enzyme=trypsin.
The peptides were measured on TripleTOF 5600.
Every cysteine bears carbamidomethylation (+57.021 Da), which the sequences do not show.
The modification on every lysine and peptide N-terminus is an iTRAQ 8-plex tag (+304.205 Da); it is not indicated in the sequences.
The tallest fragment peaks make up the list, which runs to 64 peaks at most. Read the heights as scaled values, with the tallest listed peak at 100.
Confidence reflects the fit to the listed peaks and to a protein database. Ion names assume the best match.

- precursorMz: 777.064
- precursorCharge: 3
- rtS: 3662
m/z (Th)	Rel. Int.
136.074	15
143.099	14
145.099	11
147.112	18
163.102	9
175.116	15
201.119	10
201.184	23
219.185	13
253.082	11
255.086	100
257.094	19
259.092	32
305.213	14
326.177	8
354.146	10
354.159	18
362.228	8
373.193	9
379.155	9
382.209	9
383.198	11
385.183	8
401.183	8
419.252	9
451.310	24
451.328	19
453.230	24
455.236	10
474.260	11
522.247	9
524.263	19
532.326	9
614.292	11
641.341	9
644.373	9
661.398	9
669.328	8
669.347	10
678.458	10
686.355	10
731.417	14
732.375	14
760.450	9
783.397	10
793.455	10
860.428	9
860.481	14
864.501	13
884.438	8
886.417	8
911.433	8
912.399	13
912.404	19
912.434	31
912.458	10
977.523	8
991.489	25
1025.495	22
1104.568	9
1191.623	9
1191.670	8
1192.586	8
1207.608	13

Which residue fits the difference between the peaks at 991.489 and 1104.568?
With a residue mass of 113.084, leucine or isoleucine (L/I) matches the gap of 113.079.

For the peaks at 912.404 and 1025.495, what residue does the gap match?
Gap 113.091: leucine or isoleucine (L/I), residue mass 113.084.

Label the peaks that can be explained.
175.116 (y1 +R); 474.260 (y4 +GLE); 644.373 (y6 +GL); 731.417 (y7 +S); 860.428 (y8 +E); 991.489 (y9 +M); 1104.568 (y10 +L); 1191.623 (y11 +S); 362.228 (b1 +G); 669.328 (b3 +CF); 912.404 (b5 +NE); 1025.495 (b6 +L); 1207.608 (b8-H2O); 641.341 (a3); 305.213 (tag ion)

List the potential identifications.
GCFNELISLMESGLGLER
Certainty: high, 99%

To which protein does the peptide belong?
Clathrin heavy chain (Ahy_A07g031850, A0A445C5B9), residues 1308 to 1325; it is shared, with other genes numbering 4.